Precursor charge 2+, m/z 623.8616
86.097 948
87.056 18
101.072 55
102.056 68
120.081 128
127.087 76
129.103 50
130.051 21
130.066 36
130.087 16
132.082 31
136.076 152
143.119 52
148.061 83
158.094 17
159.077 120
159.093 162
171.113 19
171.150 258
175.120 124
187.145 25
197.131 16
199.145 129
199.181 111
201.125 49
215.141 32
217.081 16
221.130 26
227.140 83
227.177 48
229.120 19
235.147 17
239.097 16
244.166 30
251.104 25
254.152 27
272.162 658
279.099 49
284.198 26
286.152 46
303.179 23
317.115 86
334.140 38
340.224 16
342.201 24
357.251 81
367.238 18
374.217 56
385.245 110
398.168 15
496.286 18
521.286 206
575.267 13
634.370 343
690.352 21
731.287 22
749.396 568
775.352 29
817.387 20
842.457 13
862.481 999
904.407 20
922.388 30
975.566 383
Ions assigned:
y1 175.120
y2 303.179
y3 374.217
y4 521.286
y5 634.370
y6 749.396
y7 862.481
y8 975.566
b2 159.077
b3 272.162
b4 385.245
y1-NH3 158.094
y2-NH3 286.152
b3-H2O 254.152
b4-H2O 367.238
a3 244.166
a4 357.251
internal GL-CO 143.119
internal GL 171.113
internal LI-CO 199.181
internal LD-CO 201.125
internal LI 227.177
internal LD 229.120
internal GLI 284.198
internal ILD 342.201
L/I immonium 86.097
Q immonium 101.072
F immonium 120.081
Proposed sequence: TGLILDIFAQR 99%
PTMs: none
Molecular formula: C57H95N15O16
Explained intensity: 75%
Cleavages seen: 9 of 10
Protein match: GTPase HflX (hflX, A0ABD0BNR4)
Residues: 104-114
Taxon: Enterobacter cloacae
Precursor neutral mass: 1245.709 Da
Stretches of unproven order: T1-G2

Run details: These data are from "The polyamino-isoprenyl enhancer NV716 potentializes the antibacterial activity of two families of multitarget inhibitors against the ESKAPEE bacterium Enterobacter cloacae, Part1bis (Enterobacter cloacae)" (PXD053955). The sample material stems from Enterobacter cloacae. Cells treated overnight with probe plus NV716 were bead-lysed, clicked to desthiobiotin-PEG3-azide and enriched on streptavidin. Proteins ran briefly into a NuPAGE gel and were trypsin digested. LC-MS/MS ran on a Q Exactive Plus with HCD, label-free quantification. The peptides result from digestion with trypsin. The instrument was Q Exactive Plus. Fragment peaks have been charge-reduced to 1+ wherever their charge could be determined.